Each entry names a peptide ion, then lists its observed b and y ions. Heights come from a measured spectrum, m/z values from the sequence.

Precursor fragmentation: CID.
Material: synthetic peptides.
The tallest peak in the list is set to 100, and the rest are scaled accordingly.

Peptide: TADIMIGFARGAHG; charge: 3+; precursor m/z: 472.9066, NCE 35
171.082	2	y4^2+
173.092	11	b2
213.098	4	y2
249.133	1	y5^2+
284.135	14	y3
288.119	9	b3
341.157	16	y4
358.185	4	y7^2+
386.696	10	y8^2+
401.203	6	b4
443.238	12	y9^2+
497.258	1	y5
508.758	31	y10^2+
532.244	7	b5
538.781	1	b10^2+
565.300	25	y11^2+
567.292	2	b11^2+
568.295	2	y6
622.814	100	y12^2+
645.328	9	b6
658.332	11	y13^2+
671.340	2	b13^2+
702.349	2	b7
715.363	1	y7
772.385	2	y8
849.417	1	b8
885.469	1	y9
1016.509	1	y10

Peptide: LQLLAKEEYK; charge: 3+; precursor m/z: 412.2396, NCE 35
147.113	1	y1
242.150	21	b2
284.634	1	y4^2+
310.176	21	y2
334.229	1	b6^2+
348.682	2	y5^2+
355.234	4	b3
384.200	6	y6^2+
398.750	1	b7^2+
439.219	1	y3
440.742	12	y7^2+
463.271	8	b8^2+
468.318	1	b4
497.284	100	y8^2+
539.355	2	b5
544.803	1	b9^2+
561.314	24	y9^2+
568.261	4	y4
667.450	1	b6
696.356	1	y5
767.393	4	y6
796.493	1	b7
880.477	1	y7
925.535	1	b8
993.562	1	y8

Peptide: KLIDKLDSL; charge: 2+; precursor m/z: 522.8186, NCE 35
219.134	12	y2
242.186	9	b2
288.174	1	y5^2+
334.161	2	y3
355.270	8	b3
356.242	3	b6^2+
402.229	2	y7^2+
413.755	18	b7^2+
457.271	100	b8^2+
470.297	17	b4
575.340	12	y5
598.392	4	b5
690.367	19	y6
711.476	8	b6
803.451	59	y7
826.503	17	b7
913.535	38	b8
916.535	54	y8

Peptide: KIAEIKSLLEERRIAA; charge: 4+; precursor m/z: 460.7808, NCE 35
157.115	1	b3^2+
161.092	1	y2
196.131	1	y5^3+
221.637	1	b4^2+
239.145	1	y6^3+
242.186	4	b2
257.497	1	b7^3+
274.176	1	y3
278.179	1	b5^2+
293.693	12	y5^2+
295.192	1	b8^3+
313.223	1	b3
319.854	1	y8^3+
342.226	1	b6^2+
357.549	1	y9^3+
358.214	100	y6^2+
385.742	2	b7^2+
386.559	2	y10^3+
418.915	1	b11^3+
422.735	2	y7^2+
429.258	8	y11^3+
430.277	1	y4
442.266	20	b4
442.284	20	b8^2+
466.952	93	y12^3+
479.277	12	y8^2+
509.967	4	y13^3+
522.982	1	b13^3+
533.646	49	y14^3+
535.819	14	y9^2+
555.350	12	b5
563.348	9	b10^2+
571.340	77	y15^3+
579.336	80	y10^2+
584.356	1	b15^3+
586.378	1	y5
627.869	1	b11^2+
643.383	23	y11^2+
683.445	2	b6
699.925	4	y12^2+
715.421	1	y6
764.446	4	y13^2+
770.477	1	b7
783.970	1	b13^2+
799.965	2	y14^2+
840.512	1	b14^2+
844.464	1	y7
856.507	1	y15^2+
883.561	1	b8
996.645	1	b9